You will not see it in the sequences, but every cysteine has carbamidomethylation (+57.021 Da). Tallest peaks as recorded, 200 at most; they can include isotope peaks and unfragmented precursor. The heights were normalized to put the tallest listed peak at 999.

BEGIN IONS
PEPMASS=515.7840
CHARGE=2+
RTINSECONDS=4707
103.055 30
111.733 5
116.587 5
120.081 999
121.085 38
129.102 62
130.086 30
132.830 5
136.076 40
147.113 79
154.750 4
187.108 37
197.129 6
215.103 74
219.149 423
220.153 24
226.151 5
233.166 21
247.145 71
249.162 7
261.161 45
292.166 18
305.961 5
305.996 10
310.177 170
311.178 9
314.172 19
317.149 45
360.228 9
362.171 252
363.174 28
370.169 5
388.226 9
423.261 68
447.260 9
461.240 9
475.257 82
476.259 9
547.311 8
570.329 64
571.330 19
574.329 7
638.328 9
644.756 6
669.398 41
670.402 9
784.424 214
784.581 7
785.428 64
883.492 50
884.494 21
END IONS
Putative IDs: {"FVDVFLYK": "firm, 99%"}
Formula: C53H75N9O12
Precursor mass error: -0.1 ppm
Bonds covered: 7 of 7
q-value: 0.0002
From protein: V-type ATP synthase subunit C (atpC, Q184E5)
Location: 83-90
Organism: Clostridioides difficile
Measured neutral mass: 1029.553 Da
Order not fixed by the main ion series: none
Labelled peaks:
147.113 y1
310.177 y2
423.261 y3
570.329 y4
669.398 y5
784.424 y6
883.492 y7
247.145 b2
362.171 b3
461.240 b4
129.102 y1-H2O
130.086 y1-NH3
292.166 y2-H2O
219.149 a2
187.108 int VD-CO
215.103 int VD
233.166 int FL-CO
261.161 int FL
314.172 int VDV
360.228 int VFL
475.257 int DVFL
120.081 imm. F
136.076 imm. Y
121.085 imm. F isotope
220.153 a2 isotope
311.178 y2 isotope
363.174 b3 isotope
476.259 int DVFL isotope
571.330 y4 isotope
670.402 y5 isotope
785.428 y6 isotope
884.494 y7 isotope

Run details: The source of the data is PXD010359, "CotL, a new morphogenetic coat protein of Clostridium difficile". Source species: Clostridioides difficile 630. Spore protein pellets in 8 M urea/100 mM NH4HCO3, sonicated, reduced (TCEP), alkylated (iodoacetamide), digested with Lys-C then trypsin, C18 desalted; nLC-1000 coupled to Q Exactive HF, DDA. Digestion of the proteins employed trypsin. Spectra from Q Exactive HF, fragmentation method HCD.